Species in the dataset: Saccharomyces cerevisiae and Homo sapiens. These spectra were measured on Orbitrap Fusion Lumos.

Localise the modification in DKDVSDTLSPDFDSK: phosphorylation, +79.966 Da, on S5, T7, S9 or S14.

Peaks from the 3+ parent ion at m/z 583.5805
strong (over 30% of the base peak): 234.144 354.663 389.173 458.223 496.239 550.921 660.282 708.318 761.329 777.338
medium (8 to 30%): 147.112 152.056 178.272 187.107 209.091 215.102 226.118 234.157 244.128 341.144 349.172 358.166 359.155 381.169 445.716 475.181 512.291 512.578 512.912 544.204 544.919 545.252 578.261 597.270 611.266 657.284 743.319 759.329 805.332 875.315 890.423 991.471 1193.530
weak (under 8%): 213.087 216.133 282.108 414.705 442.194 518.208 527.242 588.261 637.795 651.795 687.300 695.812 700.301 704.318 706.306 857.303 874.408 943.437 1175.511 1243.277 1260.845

Ion(s) b7^2 at 381.169, b7 at 761.329 and y7 at 875.315: match for S9, no match for T7. ion(s): b5 at 545.252, b6 at 660.282 and b7 at 761.329 | fits: S9 | does not fit: S5. With the modification on S9 there is a fit to y2 at 234.144, y6^2 at 354.663 and y6 at 708.318; with it on S14 there is not. Localized to S9: DKDVSDTLS(+79.97)PDFDSK.

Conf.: very high, 99%
Peak labels:
m/z 234.144: y2
m/z 708.318: y6
m/z 550.921: precursor-98^3
m/z 354.663: y6^2
m/z 777.338: y7-98
m/z 660.282: b6
m/z 761.329: b7
m/z 389.173: y7-98^2
m/z 496.239: y4
m/z 458.223: b4
m/z 359.155: b3
m/z 545.252: b5
m/z 875.315: y7
m/z 743.319: b7-18
m/z 890.423: y8-98
m/z 611.266: y5
m/z 187.107: internal-VS
m/z 475.181: internal-PDFD
m/z 226.118: b2-18
m/z 597.270: y11-98^2
m/z 445.716: y8-98^2
m/z 244.128: b2
m/z 1193.530: y11-98
m/z 349.172: y3
m/z 341.144: b3-18
m/z 215.102: internal-DV
m/z 578.261: b11-98^2
m/z 147.112: y1
m/z 991.471: y9-98
m/z 381.169: b7^2
m/z 216.133: a2
m/z 704.318: y13-98^2
m/z 874.408: b8
m/z 943.437: b9-98
m/z 651.795: b12-98^2
m/z 857.303: y7-18
m/z 527.242: b5-18
m/z 213.087: internal-PD